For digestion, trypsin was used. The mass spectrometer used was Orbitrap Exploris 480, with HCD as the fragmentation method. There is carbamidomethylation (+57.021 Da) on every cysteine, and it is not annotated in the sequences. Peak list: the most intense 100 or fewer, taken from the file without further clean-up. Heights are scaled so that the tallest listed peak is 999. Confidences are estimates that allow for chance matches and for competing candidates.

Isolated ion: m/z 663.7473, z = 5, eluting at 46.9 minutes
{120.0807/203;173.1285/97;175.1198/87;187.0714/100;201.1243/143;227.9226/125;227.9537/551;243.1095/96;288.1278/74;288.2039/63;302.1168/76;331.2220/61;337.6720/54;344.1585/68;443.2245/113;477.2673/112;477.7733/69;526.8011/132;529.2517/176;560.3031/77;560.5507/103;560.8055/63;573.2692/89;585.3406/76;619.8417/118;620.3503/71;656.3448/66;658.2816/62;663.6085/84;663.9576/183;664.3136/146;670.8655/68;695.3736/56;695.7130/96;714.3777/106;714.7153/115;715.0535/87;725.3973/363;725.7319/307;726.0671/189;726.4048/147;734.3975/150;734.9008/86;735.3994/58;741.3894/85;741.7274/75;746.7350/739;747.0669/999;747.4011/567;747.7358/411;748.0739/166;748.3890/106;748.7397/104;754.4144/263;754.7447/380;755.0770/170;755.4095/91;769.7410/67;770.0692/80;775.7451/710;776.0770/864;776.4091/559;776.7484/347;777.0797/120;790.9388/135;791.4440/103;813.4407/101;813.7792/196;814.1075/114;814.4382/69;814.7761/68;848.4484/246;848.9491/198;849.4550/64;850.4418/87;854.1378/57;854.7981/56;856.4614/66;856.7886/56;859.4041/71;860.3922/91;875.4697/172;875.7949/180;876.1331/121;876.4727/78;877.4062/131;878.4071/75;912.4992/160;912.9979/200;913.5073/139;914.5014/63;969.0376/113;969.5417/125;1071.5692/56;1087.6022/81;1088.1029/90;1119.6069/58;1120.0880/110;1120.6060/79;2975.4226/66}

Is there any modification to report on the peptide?
Yes, this peptide has oxidation on M14.

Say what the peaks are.
120.0807  F immonium
173.1285  a2
175.1198  y1
187.0714  int. GE
201.1243  b2
243.1095  int. NGA
302.1168  int. PGM(ox)
331.2220  y2
344.1585  int. TNGA
443.2245  b5
477.2673  y8++
477.7733  y8++ isotope
526.8011  y9++
573.2692  b6-NH3
619.8417  y10++
695.3736  y18+++
695.7130  y18+++ isotope
714.3777  y19+++
714.7153  y19+++ isotope
715.0535  y19+++ 2nd isotope
725.3973  y13-H2O++
734.3975  y13++
734.9008  y13++ isotope
735.3994  y13++ 2nd isotope
741.3894  y6
746.7350  y20+++
747.0669  y20+++ isotope
747.4011  y20+++ 2nd isotope
747.7358  y20+++ 3rd isotope
775.7451  y21+++
776.0770  y21+++ isotope
776.4091  y21+++ 2nd isotope
776.7484  y21+++ 3rd isotope
790.9388  y14++
791.4440  y14++ isotope
813.4407  y22+++
813.7792  y22+++ isotope
814.1075  y22+++ 2nd isotope
814.4382  y22+++ 3rd isotope
848.4484  y15++
848.9491  y15++ isotope
849.4550  y15++ 2nd isotope
856.4614  y23+++
856.7886  y23+++ isotope
859.4041  b9-H2O
860.3922  b9-NH3
875.4697  y24+++
877.4062  b9
878.4071  b9 isotope
912.4992  y16++
912.9979  y16++ isotope
913.5073  y16++ 2nd isotope
969.0376  y17++
969.5417  y17++ isotope
1087.6022  y20-CH4SO++
1088.1029  y20-CH4SO++ isotope
1119.6069  y20++

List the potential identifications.
VTNGAFTGEISPGM(ox)IKDLGATWVVLGHSERR 0.99